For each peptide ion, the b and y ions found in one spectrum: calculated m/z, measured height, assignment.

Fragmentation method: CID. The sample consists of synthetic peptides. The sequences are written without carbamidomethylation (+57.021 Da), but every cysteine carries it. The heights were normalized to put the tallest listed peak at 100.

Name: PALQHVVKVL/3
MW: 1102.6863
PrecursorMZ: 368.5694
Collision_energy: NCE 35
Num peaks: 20
132.10 22 y1
169.10 15 b2
231.17 11 y2
274.15 85 b5²⁺
279.20 22 y5²⁺
282.18 7 b3
323.69 59 b6²⁺
347.73 19 y6²⁺
359.27 52 y3
410.24 15 b4
411.76 7 y7²⁺
437.27 33 b8²⁺
458.33 70 y4
468.31 74 y8²⁺
486.80 100 b9²⁺
503.82 100 y9²⁺
547.30 44 b5
557.40 30 y5
694.46 7 y6
745.44 11 b7

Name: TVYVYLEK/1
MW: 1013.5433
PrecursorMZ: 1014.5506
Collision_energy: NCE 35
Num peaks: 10
364.19 30 b3
389.24 32 y3
463.26 29 b4
552.30 100 y4
626.32 27 b5
651.37 45 y5
739.40 22 b6
814.43 84 y6
868.45 16 b7
913.50 2 y7

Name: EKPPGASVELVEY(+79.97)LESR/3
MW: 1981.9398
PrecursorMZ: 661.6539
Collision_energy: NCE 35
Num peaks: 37
226.63 3 b4²⁺
258.14 4 b2
262.15 25 y2
355.20 6 b3
374.16 2 y5²⁺
383.71 3 b8²⁺
391.19 22 y3
438.68 18 y6²⁺
448.23 3 b9²⁺
488.21 43 y7²⁺
504.28 33 y4
504.77 6 b10²⁺
509.27 3 b5
544.75 13 y8²⁺
554.31 22 b11²⁺
580.31 7 b6
609.28 11 y9²⁺
618.83 26 b12²⁺
667.34 3 b7
702.33 5 y11²⁺
737.84 3 y12²⁺
740.34 15 b13²⁺
747.31 65 y5
766.41 6 b8
796.88 8 b14²⁺
814.88 3 y14²⁺
861.41 58 b15²⁺
863.41 47 y15²⁺
876.35 100 y6
895.45 20 b9
904.92 28 b16²⁺
927.46 5 y16²⁺
975.42 32 y7
1008.54 20 b10
1088.50 10 y8
1107.60 11 b11
1217.54 4 y9

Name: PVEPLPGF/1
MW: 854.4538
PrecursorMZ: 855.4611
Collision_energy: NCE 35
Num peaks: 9
320.16 89 y3
326.17 28 b3
423.22 11 b4
433.24 5 y4
530.30 93 y5
536.31 100 b5
633.36 6 b6
659.34 11 y6
690.38 10 b7

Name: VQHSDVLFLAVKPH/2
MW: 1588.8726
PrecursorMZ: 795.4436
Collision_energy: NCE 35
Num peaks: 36
253.13 24 y2
365.19 13 b3
381.22 32 y3
390.21 2 b7²⁺
406.24 3 y7²⁺
452.23 10 b4
462.79 7 y8²⁺
463.74 6 b8²⁺
480.29 25 y4
512.32 6 y9²⁺
520.28 4 b9²⁺
551.33 29 y5
555.80 7 b10²⁺
567.25 14 b5
569.83 5 y10²⁺
605.33 11 b11²⁺
613.35 22 y11²⁺
664.41 56 y6
666.32 41 b6
669.38 8 b12²⁺
681.88 100 y12²⁺
717.91 22 b13²⁺
745.91 18 y13²⁺
779.40 44 b7
811.48 30 y7
924.57 34 y8
926.47 42 b8
1023.63 16 y9
1039.56 57 b9
1110.59 69 b10
1138.66 24 y10
1209.66 83 b11
1225.69 24 y11
1337.76 30 b12
1362.75 17 y12
1434.81 3 b13